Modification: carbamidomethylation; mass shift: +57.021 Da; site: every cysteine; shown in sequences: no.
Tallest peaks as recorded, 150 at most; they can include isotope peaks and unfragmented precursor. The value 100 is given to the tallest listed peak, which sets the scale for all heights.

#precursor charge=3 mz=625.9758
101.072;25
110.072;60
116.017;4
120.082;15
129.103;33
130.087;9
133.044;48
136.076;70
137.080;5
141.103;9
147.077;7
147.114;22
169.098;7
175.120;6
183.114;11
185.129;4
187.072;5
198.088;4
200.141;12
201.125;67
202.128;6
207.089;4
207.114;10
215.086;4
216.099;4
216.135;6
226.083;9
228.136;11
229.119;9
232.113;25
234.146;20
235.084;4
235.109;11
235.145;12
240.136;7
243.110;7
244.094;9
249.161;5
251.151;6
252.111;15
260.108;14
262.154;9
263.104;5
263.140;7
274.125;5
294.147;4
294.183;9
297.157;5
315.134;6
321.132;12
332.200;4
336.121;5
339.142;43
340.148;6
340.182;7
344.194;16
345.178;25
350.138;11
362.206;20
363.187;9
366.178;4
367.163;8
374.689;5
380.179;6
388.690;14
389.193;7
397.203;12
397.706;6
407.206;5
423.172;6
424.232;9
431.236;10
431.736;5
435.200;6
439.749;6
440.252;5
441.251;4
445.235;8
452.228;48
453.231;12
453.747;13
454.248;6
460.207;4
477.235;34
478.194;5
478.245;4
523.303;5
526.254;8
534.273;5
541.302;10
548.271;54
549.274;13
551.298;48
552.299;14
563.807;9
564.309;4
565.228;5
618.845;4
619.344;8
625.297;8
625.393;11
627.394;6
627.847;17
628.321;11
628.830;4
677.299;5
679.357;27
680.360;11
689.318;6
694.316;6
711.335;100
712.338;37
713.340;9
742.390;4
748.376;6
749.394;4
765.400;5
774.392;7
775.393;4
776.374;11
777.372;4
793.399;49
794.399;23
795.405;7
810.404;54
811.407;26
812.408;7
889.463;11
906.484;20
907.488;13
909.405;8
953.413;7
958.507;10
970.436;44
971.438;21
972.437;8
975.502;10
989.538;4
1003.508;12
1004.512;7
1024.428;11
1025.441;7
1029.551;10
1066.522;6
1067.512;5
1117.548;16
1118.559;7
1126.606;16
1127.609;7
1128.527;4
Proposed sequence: SNHLVQNLCVYADQSK
ID confidence: near certain
PTMs: only the fixed ones | Mass error: +5.9 ppm | Intensity explained: 71% | From protein: Long-chain fatty acid-CoA ligase (FAA4, A0A1D8PU56) | Location: 575-590 | Taxon: Candida albicans
Peak annotations: 147.114 [y1]; 234.146 [y2]; 362.206 [y3]; 477.235 [y4]; 548.271 [y5]; 711.335 [y6]; 810.404 [y7]; 970.436 [y8]; 339.142 [b3]; 452.228 [b4]; 551.298 [b5]; 679.357 [b6]; 340.182 [b6++]; 793.399 [b7]; 397.203 [b7++]; 906.484 [b8]; 453.747 [b8++]; 1066.522 [b9]; 129.103 [y1-H2O]; 130.087 [y1-NH3]; 216.135 [y2-H2O]; 344.194 [y3-H2O]; 345.178 [y3-NH3]; 460.207 [y4-NH3]; 953.413 [y8-NH3]; 321.132 [b3-H2O]; 435.200 [b4-NH3]; 534.273 [b5-NH3]; 776.374 [b7-NH3]; 388.690 [b7-NH3++]; 889.463 [b8-NH3]; 445.235 [b8-NH3++]; 424.232 [a4]; 523.303 [a5]; 765.400 [a7]; 187.072 [int(AD)]; 198.088 [int(QS-H2O)]; 200.141 [int(VQ-CO)]; 207.114 [int(YA-CO)]; 216.099 [int(QS)]; 228.136 [int(VQ)]; 232.113 [int(CV-CO)]; 235.109 [int(YA)]; 235.145 [int(VY-CO)]; 243.110 [int(QN)]; 244.094 [int(DQ)]; 251.151 [int(HL)]; 252.111 [int(NH)]; 260.108 [int(CV)]; 263.140 [int(VY)]; 274.125 [int(LC)]; 315.134 [int(ADQ)]; 350.138 [int(YAD)]; 423.172 [int(CVY)]; 478.194 [int(YADQ)]; 101.072 [immonium Q]; 110.072 [immonium H]; 133.044 [immonium C(cam)]; 136.076 [immonium Y]; 137.080 [immonium Y iso1]; 340.148 [b3 iso1]; 389.193 [b7-NH3++ iso1]; 397.706 [b7++ iso1]; 453.231 [b4 iso1]; 454.248 [b8++ iso1]; 549.274 [y5 iso1]; 552.299 [b5 iso1]; 680.360 [b6 iso1]; 712.338 [y6 iso1]; 713.340 [y6 iso2]; 777.372 [b7-NH3 iso1]; 794.399 [b7 iso1]; 795.405 [b7 iso2]; 811.407 [y7 iso1]; 812.408 [y7 iso2]; 907.488 [b8 iso1]; 971.438 [y8 iso1]; 972.437 [y8 iso2]

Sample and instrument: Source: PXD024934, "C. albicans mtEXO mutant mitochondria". This one is from Candida albicans. Conditions of this sample: material: isolated mitochondria; extract: FASP trypsin digest. Digest: trypsin. Spectra were recorded on LTQ Orbitrap Elite using HCD fragmentation.